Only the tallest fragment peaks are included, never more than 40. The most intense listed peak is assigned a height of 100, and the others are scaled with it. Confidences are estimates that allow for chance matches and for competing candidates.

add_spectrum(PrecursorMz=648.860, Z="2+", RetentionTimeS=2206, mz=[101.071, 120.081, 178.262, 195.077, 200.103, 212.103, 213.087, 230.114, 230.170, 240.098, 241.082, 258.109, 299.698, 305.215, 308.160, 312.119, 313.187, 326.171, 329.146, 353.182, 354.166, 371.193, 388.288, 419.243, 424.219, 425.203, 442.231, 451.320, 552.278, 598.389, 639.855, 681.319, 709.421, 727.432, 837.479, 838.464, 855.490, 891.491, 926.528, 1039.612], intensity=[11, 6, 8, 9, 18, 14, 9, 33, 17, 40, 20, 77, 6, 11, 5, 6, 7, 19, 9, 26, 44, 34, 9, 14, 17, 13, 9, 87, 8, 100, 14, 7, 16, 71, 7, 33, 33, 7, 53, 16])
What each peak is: 451.320 y1 | 598.389 y2 | 727.432 y3 | 855.490 y4 | 926.528 y5 | 1039.612 y6 | 258.109 b2 | 371.193 b3 | 442.231 b4 | 709.421 y3-H2O | 837.479 y4-H2O | 838.464 y4-NH3 | 419.243 y4-H2O++ | 240.098 b2-H2O | 241.082 b2-NH3 | 353.182 b3-H2O | 354.166 b3-NH3 | 424.219 b4-H2O | 425.203 b4-NH3 | 552.278 b5-H2O | 681.319 b6-H2O | 101.071 a1 | 230.114 a2 | 639.855 precursor-H2O++ | 200.103 internal AQ | 313.187 internal IAQ | 329.146 internal AQE | 120.081 imm F | 305.215 cleaved tag
Putative peptide: QEIAQEFK[TMTpro]
Confidence: 99%
Explained intensity: 88%; Backbone bonds with an ion: 6 of 7; Taxon: Mus musculus; Precursor neutral mass: 1295.705 Da; Order not shown by the fragments: Q1-E2

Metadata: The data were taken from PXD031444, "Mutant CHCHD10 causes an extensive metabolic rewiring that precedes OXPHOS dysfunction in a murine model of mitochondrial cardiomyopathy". Sample source (organism): Mus musculus. The sample: material: heart. The digest was prepared with trypsin. Spectra were recorded on Orbitrap Fusion Lumos using HCD fragmentation.